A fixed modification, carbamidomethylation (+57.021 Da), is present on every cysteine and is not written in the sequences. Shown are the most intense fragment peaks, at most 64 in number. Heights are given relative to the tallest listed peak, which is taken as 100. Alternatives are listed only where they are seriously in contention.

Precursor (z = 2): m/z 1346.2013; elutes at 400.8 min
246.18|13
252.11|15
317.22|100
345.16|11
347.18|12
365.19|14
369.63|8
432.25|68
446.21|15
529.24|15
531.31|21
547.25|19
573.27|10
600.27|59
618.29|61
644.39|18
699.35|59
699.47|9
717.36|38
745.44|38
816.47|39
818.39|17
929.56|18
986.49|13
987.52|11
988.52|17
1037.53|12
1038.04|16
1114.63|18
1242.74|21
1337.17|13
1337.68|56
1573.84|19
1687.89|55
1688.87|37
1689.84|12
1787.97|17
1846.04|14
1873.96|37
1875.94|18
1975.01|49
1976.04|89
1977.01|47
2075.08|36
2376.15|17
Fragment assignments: 246.18 [y2 +VK] | 317.22 [y3 +A] | 432.25 [y4 +D] | 531.31 [y5 +V] | 644.39 [y6 +L] | 745.44 [y7 +T] | 816.47 [y8 +A] | 929.56 [y9 +L] | 1114.63 [y11 +NA] | 1242.74 [y12 +K] | 1573.84 [y15 +SED] | 1687.89 [y16 +N] | 1873.96 [y18 +SV] | 1975.01 [y19 +T] | 1037.53 [y20^2+ +V] | 547.25 [b5] | 618.29 [b6 +A] | 717.36 [b7 +V] | 818.39 [b8 +T] | 1875.94 [b18] | 529.24 [b5-18] | 600.27 [b6-18] | 699.35 [b7-18] | 986.49 [b10-18] | 1337.17 [p-18^2+] | 1337.68 [p-17^2+] | 345.16 [int(CLA)] | 446.21 [int(ATCL)] | 1038.04 [y20^2+ M+1]
Call: TATCLAVTSVNSEDKNALATLVDAVK - 0.99
PTMs: only the fixed ones
Elemental formula: C113H195N31O42S
Theoretical neutral mass: 2690.3797 Da
Precursor error: +3.1 ppm
Explained intensity: 72%
Cleavages seen: 16 of 25
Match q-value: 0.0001
Source protein: 60S ribosomal protein L7a (TRIADDRAFT_37190, B3RP05)
Residues: 197-222
Measured neutral mass: 2690.388 Da
Order not shown by the fragments: T1-L5, S9-V10, S12-D14, N16-A17, V25-K26

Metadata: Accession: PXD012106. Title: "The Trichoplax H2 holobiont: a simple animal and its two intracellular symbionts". The analysed material came from Trichoplax sp. H2. Sample details: material: whole animals. Digestion enzyme: trypsin. Instrument: Q Exactive; fragmentation: HCD.